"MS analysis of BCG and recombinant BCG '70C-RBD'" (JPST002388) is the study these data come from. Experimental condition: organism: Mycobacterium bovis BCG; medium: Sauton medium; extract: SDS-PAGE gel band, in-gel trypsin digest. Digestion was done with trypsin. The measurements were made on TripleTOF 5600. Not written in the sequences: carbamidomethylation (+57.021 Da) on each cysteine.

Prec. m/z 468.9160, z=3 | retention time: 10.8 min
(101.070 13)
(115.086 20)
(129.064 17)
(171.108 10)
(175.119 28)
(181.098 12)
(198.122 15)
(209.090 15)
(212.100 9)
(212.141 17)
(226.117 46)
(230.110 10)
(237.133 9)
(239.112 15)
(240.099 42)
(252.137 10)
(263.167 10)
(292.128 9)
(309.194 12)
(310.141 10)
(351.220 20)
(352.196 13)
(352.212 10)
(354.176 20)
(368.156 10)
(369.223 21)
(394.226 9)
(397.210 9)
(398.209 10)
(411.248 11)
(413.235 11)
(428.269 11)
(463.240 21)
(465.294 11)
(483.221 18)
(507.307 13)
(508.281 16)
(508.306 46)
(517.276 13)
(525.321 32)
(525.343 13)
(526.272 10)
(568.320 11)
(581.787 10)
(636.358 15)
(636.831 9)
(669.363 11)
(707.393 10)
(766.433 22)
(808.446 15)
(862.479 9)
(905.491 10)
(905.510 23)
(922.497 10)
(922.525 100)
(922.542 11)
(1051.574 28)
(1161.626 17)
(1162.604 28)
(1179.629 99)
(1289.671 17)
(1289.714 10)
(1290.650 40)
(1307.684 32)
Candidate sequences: {"PQQEPTAQPPRR": "confident"}
Molecular formula: C59H97N21O19; Calculated monoisotopic mass: 1403.7270 Da; Matched intensity: 63%; Backbone bonds with an ion: 8 of 11; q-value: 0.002; Observed mass: 1403.726 Da; Cleavage: one end was not made by the enzyme
Annotated peaks:
101.070	immonium Q
175.119	y1
198.122	a2
209.090	b2-NH3
226.117	b2
263.167	y4++
351.220	PPR internal
354.176	b3
398.209	PTAQ internal
411.248	y3-NH3
413.235	y7++
428.269	y3
463.240	parent-NH3+++
483.221	b4
508.306	y4-NH3
517.276	y9-H2O++
525.321	y4
526.272	y9++
636.358	y5-NH3
707.393	y6-NH3
808.446	y7-NH3
905.491	y8-NH3
922.525	y8
1051.574	y9
1161.626	y10-H2O
1162.604	y10-NH3
1179.629	y10
1289.671	y11-H2O
1290.650	y11-NH3
1307.684	y11